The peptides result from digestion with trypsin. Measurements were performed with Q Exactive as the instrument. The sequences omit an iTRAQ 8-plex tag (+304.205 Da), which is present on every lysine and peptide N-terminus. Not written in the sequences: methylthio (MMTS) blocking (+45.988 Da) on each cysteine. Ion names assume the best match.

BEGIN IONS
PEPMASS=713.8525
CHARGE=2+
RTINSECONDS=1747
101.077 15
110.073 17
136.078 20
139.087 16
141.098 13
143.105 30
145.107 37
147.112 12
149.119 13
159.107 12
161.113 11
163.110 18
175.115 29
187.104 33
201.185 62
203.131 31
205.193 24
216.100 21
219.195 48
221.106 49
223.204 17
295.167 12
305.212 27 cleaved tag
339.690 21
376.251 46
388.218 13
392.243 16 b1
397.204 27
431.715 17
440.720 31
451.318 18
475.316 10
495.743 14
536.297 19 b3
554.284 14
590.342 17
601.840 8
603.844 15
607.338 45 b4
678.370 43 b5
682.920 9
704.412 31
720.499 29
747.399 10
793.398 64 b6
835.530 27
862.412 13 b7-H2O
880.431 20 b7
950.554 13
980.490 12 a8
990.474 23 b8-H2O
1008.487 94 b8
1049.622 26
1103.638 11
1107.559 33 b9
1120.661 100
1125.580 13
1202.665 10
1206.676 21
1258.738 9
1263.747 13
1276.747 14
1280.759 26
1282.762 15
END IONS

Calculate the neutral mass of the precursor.
(m/z − 1.00728) × 2 = 1425.690 Da.

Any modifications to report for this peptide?
No, nothing to report.

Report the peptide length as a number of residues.
Number of residues: 12.

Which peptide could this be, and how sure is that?
SGSAADSQVVSD
Confidence: 0.99

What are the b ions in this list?
b1, b3, b4, b5, b6, b7, b8 and b9.

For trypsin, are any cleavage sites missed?
Missed cleavages: none.

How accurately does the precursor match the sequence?
That is an error of +1.0 ppm, since the calculated m/z is 713.8518.

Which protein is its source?
Proteasome subunit beta (Lalb_Chr08g0243471, A0A6A5MB17, Lupinus albus), residues 60 to 71; number of other genes with the same peptide: 3.